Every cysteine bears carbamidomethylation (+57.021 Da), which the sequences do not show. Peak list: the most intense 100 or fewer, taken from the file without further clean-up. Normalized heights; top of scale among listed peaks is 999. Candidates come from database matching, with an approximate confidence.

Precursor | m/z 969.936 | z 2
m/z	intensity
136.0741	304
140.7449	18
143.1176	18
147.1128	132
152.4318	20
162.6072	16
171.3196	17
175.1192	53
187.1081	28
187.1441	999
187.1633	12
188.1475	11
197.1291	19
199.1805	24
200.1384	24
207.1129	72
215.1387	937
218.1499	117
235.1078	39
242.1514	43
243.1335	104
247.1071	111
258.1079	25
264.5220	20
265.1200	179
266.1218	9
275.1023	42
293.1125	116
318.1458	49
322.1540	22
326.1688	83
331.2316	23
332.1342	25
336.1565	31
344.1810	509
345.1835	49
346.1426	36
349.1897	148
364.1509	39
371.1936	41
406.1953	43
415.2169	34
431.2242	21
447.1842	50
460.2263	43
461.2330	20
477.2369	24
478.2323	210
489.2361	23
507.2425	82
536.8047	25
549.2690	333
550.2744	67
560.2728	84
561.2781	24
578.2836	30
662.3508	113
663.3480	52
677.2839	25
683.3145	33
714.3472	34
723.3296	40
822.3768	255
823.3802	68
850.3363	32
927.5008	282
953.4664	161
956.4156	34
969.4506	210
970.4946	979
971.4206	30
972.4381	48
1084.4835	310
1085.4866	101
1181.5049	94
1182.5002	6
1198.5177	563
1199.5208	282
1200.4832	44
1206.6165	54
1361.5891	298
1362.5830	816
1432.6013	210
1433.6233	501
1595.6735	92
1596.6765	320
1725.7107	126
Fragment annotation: 147.1128 y1 +K | 218.1499 y2 +A | 349.1897 y3 +M | 478.2323 y4 +E | 549.2690 y5 +A | 662.3508 y6 +I | 822.3768 y7 +C | 1084.4835 y9 +DF | 1198.5177 y10 +N | 1361.5891 y11 +Y | 1432.6013 y12 +A | 1595.6735 y13 +Y | 215.1387 b2 +TL | 344.1810 b3 +E | 507.2425 b4 +Y | 578.2836 b5 +A | 200.1384 y2-H2O | 460.2263 y4-H2O | 1181.5049 y10-NH3 | 197.1291 b2-H2O | 326.1688 b3-H2O | 489.2361 b4-H2O | 560.2728 b5-H2O | 723.3296 b6-H2O | 187.1441 a2 | 207.1129 internal-YA-CO | 235.1078 internal-YA | 243.1335 internal-LE | 265.1200 internal-EY-CO | 275.1023 internal-EY-H2O | 293.1125 internal-EY | 364.1509 internal-EYA | 406.1953 internal-LEY | 477.2369 internal-LEYA | 136.0741 imm Y | 188.1475 a2 13C | 266.1218 internal-EY-CO 13C | 345.1835 b3 13C | 461.2330 y4-H2O 13C | 550.2744 y5 13C | 561.2781 b5-H2O 13C | 663.3480 y6 13C | 823.3802 y7 13C | 1085.4866 y9 13C | 1182.5002 y10-NH3 13C | 1199.5208 y10 13C
Assignment: TLEYAYNDFCIAEMAK
Probability correct: 0.99
Chemical formula: C86H127N19O28S2 | Monoisotopic mass: 1937.8539 Da | Matched intensity: 62% | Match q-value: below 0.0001 | Protein: Glycoside hydrolase family 92 protein (SMACR_00804, A0A8S8ZV75) | Residues: 492-507 | Measured neutral mass: 1937.857 Da | Order not fixed by the main ion series: T1-L2, D8-F9

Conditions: The sample was prepared from Sordaria macrospora. Peptides were generated by digestion with trypsin.